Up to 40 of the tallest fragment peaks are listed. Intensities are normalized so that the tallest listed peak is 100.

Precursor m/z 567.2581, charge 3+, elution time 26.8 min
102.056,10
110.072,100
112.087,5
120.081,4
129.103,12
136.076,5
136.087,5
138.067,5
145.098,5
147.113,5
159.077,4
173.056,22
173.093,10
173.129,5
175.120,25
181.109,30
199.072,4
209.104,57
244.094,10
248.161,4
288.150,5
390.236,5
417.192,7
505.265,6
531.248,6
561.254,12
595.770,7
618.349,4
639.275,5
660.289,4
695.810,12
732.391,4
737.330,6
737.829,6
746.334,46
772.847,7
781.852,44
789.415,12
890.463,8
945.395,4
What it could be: {"HATAEEVEEEERDR": "very high"}
Mods: none; Calculated mass: 1698.7445 Da; Intensity explained: 77%; Backbone bonds with an ion: 9 of 13; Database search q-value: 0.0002; From protein: Ribosome biogenesis protein BRX1 homolog (BRIX1, Q8TDN6); Organism: Homo sapiens; Order not shown by the fragments: V7-E8, E11-D13
Labelled peaks: 175.12 (y1+), 288.15 (y4++), 417.19 (y6++), 531.25 (y8++), 595.77 (y9++), 660.29 (y10++), 695.81 (y11++), 746.33 (y12++), 781.85 (y13++), 209.10 (b2+), 639.28 (b6+), 945.40 (y7-NH3+), 737.33 (y12-H2O++), 772.85 (y13-H2O++), 181.11 (a2+), 561.25 (prec-H2O+++), 145.10 (int. AT-CO), 173.09 (int. AT), 102.06 (immonium E), 110.07 (immonium H), 112.09 (immonium R-NH3), 737.83 (y12-H2O++ isotope)

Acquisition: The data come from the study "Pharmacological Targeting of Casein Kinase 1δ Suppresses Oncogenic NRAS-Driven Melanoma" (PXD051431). Organism(s): Homo sapiens. The study asks how oncogenic NRAS Q61 mutants are stabilised in melanoma and identifies CK1δ and the deubiquitinase USP46 as regulators. Tandem affinity purification coupled to mass spectrometry was used to find interactors of FLAG-S-tagged NRAS Q61R and USP46, compared with an empty vector control, in melanoma cells. Experimental condition: strain: SK-MEL-103; material: cells; treatment: bait: FLAG-S-NRAS Q61R; extract: tandem affinity purification (anti-FLAG then S-protein). Digestion protease: trypsin. MS/MS on Q Exactive, fragmentation by HCD.